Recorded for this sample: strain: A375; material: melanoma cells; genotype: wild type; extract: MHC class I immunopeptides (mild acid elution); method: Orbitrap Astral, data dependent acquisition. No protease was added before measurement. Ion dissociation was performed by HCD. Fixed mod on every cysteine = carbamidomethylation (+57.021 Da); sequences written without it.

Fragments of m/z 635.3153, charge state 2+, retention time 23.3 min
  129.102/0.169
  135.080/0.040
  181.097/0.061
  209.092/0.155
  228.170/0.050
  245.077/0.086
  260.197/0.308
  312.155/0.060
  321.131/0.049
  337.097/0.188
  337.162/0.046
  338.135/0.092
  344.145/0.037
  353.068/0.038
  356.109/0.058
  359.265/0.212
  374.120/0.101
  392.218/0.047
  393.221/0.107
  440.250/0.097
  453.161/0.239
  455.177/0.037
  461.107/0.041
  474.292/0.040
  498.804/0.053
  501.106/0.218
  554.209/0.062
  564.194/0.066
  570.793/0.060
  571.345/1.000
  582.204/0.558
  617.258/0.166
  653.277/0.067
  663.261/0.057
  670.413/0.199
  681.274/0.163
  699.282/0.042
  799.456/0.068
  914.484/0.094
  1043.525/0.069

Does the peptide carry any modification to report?
Nope.

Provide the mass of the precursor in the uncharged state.
Applying (m/z − 1.00728) × 2 yields 1268.616 Da.

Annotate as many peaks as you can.
ion	m/z
y2	260.197
y3	359.265
y4	474.292
y5	571.345
y6	670.413
y7	799.456
y8	914.484
y9	1043.525
y10^2	570.793
b6	699.282
b2-H2O	209.092
b3-H2O	338.135
b4-H2O	453.161
b5-H2O	582.204
b6-H2O	681.274
int. VK	228.170
int. ED	245.077
int. VPD	312.155
int. DEV	344.145
int. EDE-H2O	356.109
int. EDE	374.120
int. PDVK	440.250

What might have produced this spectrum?
EPEDEVPDVKL, probability 99%

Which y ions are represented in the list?
y2, y3, y4, y5, y6, y7, y8, y9 and y10.